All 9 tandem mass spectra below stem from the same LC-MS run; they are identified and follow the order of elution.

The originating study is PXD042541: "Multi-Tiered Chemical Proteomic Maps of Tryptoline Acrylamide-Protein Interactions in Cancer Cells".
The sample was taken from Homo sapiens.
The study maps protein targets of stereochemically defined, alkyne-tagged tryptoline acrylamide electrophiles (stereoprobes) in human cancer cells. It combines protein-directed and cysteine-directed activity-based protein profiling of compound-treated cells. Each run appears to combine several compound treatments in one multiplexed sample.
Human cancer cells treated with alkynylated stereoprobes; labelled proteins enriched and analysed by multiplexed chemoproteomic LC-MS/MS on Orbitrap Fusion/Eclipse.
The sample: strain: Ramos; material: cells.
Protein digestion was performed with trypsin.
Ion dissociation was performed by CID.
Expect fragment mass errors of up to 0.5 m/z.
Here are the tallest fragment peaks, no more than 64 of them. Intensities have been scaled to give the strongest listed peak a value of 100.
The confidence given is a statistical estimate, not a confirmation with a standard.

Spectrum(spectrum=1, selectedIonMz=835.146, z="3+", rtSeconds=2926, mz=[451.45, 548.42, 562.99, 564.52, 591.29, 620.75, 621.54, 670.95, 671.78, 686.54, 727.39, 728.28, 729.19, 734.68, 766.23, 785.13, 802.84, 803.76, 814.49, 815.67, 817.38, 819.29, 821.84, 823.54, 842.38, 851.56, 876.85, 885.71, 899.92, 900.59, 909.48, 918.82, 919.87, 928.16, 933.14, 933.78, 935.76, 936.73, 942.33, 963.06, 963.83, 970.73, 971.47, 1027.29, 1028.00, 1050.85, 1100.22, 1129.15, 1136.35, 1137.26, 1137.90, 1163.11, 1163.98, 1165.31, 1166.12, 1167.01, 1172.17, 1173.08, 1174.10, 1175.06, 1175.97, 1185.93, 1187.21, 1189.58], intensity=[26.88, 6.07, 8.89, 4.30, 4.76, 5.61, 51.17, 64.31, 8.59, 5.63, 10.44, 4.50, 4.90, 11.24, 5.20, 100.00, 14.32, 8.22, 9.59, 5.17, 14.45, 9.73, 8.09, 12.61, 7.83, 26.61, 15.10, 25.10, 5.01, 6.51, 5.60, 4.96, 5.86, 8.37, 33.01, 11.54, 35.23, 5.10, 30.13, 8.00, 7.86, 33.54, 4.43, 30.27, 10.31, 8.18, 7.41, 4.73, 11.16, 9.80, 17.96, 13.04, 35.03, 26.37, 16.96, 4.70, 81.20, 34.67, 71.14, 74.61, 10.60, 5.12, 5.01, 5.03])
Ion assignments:
785.13: b9(2+)
670.95: b7(2+)
621.54: y3
935.76: y6
1163.98: y8
970.73: b13(2+)
933.14: b12-H2O(2+)
1027.29: b14(2+)
942.33: b12(2+)
451.45: y1
885.71: b11(2+)
876.85: b11-H2O(2+)
734.68: y4
727.39: b8(2+)
562.99: b5(2+)
1050.85: y7
821.84: y5
842.38: b10(2+)
936.73: y6 M+1
564.52: y2
Peptide call: [TMTpro]-GSENK[TMTpro]TDLDNSIGIK[TMTpro] (confidence 0.99)

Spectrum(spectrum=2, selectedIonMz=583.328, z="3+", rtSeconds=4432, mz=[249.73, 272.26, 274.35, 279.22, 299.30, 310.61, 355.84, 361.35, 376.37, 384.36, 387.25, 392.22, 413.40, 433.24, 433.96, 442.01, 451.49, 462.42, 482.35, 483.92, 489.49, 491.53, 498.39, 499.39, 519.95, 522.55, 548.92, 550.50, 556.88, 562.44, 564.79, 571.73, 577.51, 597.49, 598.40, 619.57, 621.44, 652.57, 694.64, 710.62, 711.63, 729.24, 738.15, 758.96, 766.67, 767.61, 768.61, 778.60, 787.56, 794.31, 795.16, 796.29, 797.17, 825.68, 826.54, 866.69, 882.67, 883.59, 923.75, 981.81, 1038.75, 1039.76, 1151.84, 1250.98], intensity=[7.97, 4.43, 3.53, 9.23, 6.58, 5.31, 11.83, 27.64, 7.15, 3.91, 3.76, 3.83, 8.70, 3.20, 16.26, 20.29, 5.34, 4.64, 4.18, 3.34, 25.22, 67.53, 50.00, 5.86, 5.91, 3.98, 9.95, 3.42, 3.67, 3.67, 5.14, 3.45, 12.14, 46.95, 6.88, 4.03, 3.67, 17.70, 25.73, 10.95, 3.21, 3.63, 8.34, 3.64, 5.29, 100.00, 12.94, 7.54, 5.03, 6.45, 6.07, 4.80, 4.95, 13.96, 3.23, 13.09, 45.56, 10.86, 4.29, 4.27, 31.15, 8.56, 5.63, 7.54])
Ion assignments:
767.61: b4
491.53: y9(2+)
498.39: y4
597.49: y5
882.67: y8
1038.75: b7
361.35: y3
694.64: b10(2+)
489.49: b2
442.01: y8(2+)
652.57: b3
825.68: y7
866.69: b5
768.61: b4 M+1
577.51: prec-H2O(3+)
355.84: y6(2+)
710.62: y6
883.59: y8 M+1
548.92: y10(2+)
413.40: y7(2+)
1039.76: b7 M+1
738.15: b11(2+)
778.60: b12-H2O(2+)
1250.98: b9
376.37: b1
598.40: y5 M+1
299.30: y5(2+)
519.95: b7(2+)
499.39: y4 M+1
1151.84: b8
787.56: b12(2+)
462.42: b6(2+)
923.75: b6
981.81: y9
274.35: y2
826.54: y7 M+1
711.63: y6 M+1
Peptide call: [TMTpro]-ALYDVGDIVHSVR (confidence 0.99)

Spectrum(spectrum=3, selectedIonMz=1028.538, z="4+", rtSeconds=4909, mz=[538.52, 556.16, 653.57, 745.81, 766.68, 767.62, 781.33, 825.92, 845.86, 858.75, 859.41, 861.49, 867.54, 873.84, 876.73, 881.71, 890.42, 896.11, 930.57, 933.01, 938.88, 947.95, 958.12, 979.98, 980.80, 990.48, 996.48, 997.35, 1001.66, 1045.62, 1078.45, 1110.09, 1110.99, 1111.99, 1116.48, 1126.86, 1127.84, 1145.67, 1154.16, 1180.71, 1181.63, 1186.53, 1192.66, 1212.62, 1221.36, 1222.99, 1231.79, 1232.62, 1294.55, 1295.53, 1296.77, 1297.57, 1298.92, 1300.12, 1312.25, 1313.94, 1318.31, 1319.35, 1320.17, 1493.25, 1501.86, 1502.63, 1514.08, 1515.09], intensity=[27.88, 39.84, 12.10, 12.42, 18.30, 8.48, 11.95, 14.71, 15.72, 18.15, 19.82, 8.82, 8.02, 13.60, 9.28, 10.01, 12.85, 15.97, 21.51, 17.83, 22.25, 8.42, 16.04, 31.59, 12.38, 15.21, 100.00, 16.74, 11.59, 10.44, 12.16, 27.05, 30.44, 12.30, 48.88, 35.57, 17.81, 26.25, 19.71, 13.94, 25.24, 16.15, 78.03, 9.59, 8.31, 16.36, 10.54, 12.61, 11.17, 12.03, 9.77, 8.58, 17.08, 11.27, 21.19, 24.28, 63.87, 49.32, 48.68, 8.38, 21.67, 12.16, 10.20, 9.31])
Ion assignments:
556.16: b4(2+)
1126.86: y8
979.98: b13(2+)
1110.99: b4
538.52: y2
1110.09: b15(2+)
938.88: b21(3+) or y16-H2O(2+)
766.68: y4
1127.84: y8 M+1
1298.92: y10
1180.71: b17(2+)
873.84: b11(2+)
745.81: b8(2+)
1111.99: b4 M+1
653.57: y3
781.33: b9(2+)
1514.08: y12
881.71: y5
1515.09: y12 M+1
876.73: y14(2+)
767.62: y4 M+1
947.95: y16(2+)
1221.36: b30(3+)
Peptide call: [TMTpro]-LEMK[TMTpro]PGPQAQGLVMEAATHSQGDGSTDLDSK[TMTpro] (confidence 0.99)

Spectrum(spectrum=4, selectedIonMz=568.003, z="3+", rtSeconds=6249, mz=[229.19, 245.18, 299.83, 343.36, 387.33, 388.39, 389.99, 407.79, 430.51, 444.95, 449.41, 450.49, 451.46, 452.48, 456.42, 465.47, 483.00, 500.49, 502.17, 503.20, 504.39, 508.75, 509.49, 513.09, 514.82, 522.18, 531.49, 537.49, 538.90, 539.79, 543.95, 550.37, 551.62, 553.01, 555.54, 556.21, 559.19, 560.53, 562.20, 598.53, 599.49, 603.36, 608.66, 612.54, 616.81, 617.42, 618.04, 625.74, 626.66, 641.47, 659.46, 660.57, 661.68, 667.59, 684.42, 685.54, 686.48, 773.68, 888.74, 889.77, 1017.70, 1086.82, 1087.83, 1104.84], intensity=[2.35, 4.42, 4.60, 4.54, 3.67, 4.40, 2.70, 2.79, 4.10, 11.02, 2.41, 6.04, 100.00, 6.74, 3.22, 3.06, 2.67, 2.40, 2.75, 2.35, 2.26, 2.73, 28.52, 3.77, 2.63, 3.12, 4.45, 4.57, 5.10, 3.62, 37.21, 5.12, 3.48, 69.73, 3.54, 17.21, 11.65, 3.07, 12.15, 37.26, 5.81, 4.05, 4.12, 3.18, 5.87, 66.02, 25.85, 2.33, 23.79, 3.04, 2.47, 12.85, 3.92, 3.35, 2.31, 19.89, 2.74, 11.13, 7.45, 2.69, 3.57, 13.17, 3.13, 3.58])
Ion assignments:
451.46: y1
553.01: b7(2+)
617.42: b8-H2O(2+)
598.53: y2
543.95: b7-H2O(2+)
509.49: b6(2+)
626.66: b8(2+)
685.54: y3
1086.82: b7-H2O
660.57: b3
562.20: prec-H2O(3+)
773.68: b4
444.95: b5(2+)
888.74: b5
452.48: y1 M+1
599.49: y2 M+1
299.83: y2(2+)
343.36: y3(2+)
531.49: b2
661.68: b3 M+1
387.33: b4(2+)
1104.84: b7
1017.70: b6
667.59: y3-H2O
1087.83: b7-H2O M+1
465.47: y5(2+)
686.48: y3 M+1
889.77: b5 M+1
Peptide call: [TMTpro]-LIELDESFK[TMTpro] (confidence 0.99)

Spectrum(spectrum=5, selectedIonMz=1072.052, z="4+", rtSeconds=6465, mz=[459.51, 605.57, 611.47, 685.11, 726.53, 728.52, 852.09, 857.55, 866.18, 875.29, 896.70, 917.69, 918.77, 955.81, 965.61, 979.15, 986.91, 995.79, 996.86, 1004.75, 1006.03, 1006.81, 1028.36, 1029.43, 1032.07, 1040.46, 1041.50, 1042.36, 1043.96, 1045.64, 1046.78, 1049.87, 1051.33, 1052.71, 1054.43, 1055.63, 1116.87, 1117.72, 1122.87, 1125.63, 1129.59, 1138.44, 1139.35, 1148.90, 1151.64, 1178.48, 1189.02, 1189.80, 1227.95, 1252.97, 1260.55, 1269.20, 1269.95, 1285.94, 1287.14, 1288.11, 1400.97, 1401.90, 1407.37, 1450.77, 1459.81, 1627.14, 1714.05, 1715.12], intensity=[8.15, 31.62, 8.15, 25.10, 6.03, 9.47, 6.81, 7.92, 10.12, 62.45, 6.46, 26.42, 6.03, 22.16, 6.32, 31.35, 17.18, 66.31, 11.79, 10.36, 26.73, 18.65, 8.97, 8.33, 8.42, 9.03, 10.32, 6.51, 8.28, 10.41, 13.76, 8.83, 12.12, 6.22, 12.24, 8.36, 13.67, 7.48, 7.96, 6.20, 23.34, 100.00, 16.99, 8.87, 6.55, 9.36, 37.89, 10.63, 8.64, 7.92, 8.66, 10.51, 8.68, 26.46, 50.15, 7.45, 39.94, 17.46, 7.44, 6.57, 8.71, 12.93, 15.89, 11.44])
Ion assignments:
1138.44: y22(2+)
995.79: y19(2+)
875.29: y16(2+)
1287.14: y25(2+)
1400.97: b10
1189.02: y23(2+)
605.57: y3
1285.94: b9
917.69: y7
685.11: y12(2+)
1129.59: y22-H2O(2+)
955.81: b15(2+)
1401.90: b10 M+1
986.91: y19-H2O(2+) or y8-H2O
1714.05: b13
1627.14: b12
1715.12: b13 M+1
1269.20: b22(2+)
1004.75: y8
1148.90: b19(2+)
1260.55: b22-H2O(2+)
459.51: y7(2+)
1122.87: b8
Peptide call: [TMTpro]-AM[Oxidation]VADNSLYDPESPVTPSTPGSPPVSPGPLSPGGTPGK[TMTpro] (confidence 0.90)

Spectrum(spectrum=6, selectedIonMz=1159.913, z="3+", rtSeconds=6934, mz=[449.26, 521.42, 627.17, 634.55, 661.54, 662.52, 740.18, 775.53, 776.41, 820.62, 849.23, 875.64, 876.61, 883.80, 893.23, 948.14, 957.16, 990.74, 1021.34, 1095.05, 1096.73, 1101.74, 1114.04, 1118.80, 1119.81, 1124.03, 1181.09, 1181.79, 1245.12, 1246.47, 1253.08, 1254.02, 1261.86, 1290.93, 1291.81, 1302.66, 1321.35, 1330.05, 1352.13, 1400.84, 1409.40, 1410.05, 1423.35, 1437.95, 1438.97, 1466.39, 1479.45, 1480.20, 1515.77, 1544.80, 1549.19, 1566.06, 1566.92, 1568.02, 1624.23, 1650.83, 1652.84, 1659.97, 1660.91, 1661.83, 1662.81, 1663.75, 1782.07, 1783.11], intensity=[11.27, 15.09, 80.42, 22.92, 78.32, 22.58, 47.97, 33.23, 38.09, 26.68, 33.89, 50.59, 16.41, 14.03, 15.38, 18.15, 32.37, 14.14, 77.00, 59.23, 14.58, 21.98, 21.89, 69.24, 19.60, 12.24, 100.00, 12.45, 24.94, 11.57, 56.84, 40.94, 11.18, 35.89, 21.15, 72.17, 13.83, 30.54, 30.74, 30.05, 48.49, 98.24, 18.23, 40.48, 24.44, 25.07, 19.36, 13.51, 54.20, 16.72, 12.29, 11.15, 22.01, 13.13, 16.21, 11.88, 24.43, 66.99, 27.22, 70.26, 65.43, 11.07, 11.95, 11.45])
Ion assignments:
1181.09: b15(2+)
627.17: b5(2+)
661.54: y5
1021.34: b12(2+)
1118.80: y9
1095.05: b13(2+)
1253.08: b5
1515.77: b21(2+)
875.64: y7
1409.40: b19(2+)
740.18: b7(2+)
1254.02: b5 M+1
1437.95: y12
776.41: y6
1290.93: y11
849.23: b9(2+)
1352.13: b18(2+)
1330.05: y20(2+)
820.62: b4
1245.12: b16(2+)
1438.97: y12 M+1
634.55: b3
662.52: y5 M+1
1566.92: y13
1101.74: y9-NH3
1291.81: y11 M+1
1119.81: y9 M+1
1479.45: y22(2+)
876.61: y7 M+1
521.42: b2
990.74: y8
1568.02: y13 M+1
1782.07: y15
1783.11: y15 M+1
449.26: y3
Peptide call: [TMTpro]-SELWK[TMTpro]PEAFSQEFGDQDVDLVNC[Carbamidomethyl]R (confidence 0.99)

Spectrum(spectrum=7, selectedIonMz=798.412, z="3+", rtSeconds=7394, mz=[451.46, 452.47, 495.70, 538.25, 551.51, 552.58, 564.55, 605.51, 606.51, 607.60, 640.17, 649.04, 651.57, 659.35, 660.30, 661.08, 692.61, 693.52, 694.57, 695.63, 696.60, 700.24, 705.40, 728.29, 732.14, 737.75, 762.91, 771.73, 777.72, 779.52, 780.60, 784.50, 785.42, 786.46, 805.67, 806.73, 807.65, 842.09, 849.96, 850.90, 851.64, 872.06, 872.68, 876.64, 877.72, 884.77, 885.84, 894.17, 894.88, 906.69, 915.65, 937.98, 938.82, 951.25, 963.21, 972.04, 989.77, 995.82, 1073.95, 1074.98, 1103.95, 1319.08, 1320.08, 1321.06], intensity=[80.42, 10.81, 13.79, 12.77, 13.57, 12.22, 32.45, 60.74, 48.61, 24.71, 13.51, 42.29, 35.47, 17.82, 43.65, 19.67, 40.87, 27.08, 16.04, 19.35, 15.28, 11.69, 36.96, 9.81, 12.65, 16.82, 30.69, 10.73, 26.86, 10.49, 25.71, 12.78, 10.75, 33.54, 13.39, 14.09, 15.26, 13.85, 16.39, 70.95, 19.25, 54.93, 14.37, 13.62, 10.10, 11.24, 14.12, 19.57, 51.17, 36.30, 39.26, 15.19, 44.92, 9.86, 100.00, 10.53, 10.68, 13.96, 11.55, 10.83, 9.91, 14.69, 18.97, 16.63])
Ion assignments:
963.21: b15-H2O(2+)
451.46: y1
850.90: y12(2+)
872.06: b13(2+)
649.04: b9(2+)
915.65: b14(2+)
705.40: b10(2+)
906.69: b14-H2O(2+)
651.57: y3
564.55: y2
762.91: b11(2+)
780.60: y4-H2O or b5
807.65: y11(2+)
452.47: y1 M+1
972.04: b15(2+)
Peptide call: [TMTpro]-GDDTSC[Carbamidomethyl]ENLLDAFSIK[TMTpro] (confidence 0.90)

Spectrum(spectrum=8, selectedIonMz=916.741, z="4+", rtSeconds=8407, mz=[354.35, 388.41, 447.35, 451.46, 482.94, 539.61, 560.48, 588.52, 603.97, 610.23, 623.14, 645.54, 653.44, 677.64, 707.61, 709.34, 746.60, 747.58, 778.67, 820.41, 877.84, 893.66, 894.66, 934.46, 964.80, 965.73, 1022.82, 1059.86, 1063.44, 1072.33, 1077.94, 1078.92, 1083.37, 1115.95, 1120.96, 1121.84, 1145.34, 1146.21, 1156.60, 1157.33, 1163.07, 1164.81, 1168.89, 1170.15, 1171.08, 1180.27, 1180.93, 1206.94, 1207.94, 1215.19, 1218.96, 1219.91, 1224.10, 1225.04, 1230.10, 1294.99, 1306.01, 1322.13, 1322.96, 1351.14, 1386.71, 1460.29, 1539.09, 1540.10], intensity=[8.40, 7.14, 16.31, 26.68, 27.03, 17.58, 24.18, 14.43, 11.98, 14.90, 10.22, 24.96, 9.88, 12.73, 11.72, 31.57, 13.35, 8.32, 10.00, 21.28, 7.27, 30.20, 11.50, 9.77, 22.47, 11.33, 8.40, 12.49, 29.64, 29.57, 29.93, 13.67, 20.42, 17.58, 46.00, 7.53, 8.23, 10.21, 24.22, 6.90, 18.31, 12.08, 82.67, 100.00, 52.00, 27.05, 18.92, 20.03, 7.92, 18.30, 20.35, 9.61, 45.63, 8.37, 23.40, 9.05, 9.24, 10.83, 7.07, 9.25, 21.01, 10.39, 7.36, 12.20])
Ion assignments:
1120.96: y14(2+)
1224.10: b17(2+)
709.34: y13(3+)
893.66: y5 or b6
1063.44: y13(2+)
1072.33: b24(3+)
1180.27: b16(2+)
451.46: y1
645.54: y3
1156.60: y15(2+)
560.48: b3
1230.10: y16(2+)
964.80: b7
820.41: y16(3+)
1386.71: y19(2+) or b20(2+)
1083.37: y24(3+)
1218.96: y8
1206.94: b9
1115.95: b15(2+)
610.23: y8(2+)
588.52: y2
746.60: y4
707.61: b4
965.73: b7 M+1
1322.13: b19(2+)
778.67: b5
934.46: y11(2+)
1219.91: y8 M+1
1351.14: y18(2+)
1022.82: y6
747.58: y4 M+1
1207.94: b9 M+1
1539.09: b23(2+)
Peptide call: [TMTpro]-LAAFADALEFADEEK[TMTpro]ESPVEFTGHK[TMTpro] (confidence 0.99)

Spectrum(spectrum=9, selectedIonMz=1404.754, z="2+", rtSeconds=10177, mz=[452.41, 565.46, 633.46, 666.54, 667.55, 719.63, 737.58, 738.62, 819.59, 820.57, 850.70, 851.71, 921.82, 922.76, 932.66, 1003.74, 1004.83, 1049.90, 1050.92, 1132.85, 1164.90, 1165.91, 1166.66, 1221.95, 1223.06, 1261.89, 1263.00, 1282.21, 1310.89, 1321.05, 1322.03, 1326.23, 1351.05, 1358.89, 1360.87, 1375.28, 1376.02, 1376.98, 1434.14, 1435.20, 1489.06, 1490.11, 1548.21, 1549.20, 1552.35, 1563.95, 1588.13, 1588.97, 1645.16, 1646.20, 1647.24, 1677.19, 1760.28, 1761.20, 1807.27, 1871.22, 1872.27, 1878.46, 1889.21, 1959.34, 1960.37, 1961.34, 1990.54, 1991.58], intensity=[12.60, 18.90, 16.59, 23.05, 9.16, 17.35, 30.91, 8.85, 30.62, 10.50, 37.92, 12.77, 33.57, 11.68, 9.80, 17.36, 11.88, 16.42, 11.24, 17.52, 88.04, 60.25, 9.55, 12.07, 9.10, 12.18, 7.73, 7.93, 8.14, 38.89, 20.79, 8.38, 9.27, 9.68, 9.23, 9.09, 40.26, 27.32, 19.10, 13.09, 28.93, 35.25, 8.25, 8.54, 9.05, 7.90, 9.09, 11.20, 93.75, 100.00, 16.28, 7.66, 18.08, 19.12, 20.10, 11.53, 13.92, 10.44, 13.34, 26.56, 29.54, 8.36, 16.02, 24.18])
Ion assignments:
1646.20: y15 M+1
1645.16: y15
1164.90: b8
1165.91: b8 M+1
1376.02: y12
1321.05: b10
850.70: b5
921.82: b6
737.58: b4
819.59: y7
1960.37: y18 M+1
1489.06: y13
1376.98: y12 M+1
1959.34: y18
1991.58: b16 M+1
666.54: b3
1322.03: b10 M+1
1761.20: y16 M+1
1434.14: b11
565.46: b2
1760.28: y16
1132.85: y10
1003.74: y9
719.63: b4-H2O
633.46: y5
1049.90: b7
1990.54: b16
1872.27: y17-NH3 M+1
1435.20: b11 M+1
851.71: b5 M+1
452.41: b1
1261.89: y11
1221.95: b9
1004.83: y9 M+1
922.76: b6 M+1
1871.22: y17-NH3
1050.92: b7 M+1
1588.97: y14 M+1
820.57: y7 M+1
932.66: y8
1358.89: y12-NH3
667.55: b3 M+1
1223.06: b9 M+1
1588.13: y14
738.62: b4 M+1
1549.20: b12 M+1
1548.21: b12
1263.00: y11 M+1
1677.19: b13
Peptide call: [TMTpro]-FLTALAQDGVINEEALSVTELDR (confidence 0.99)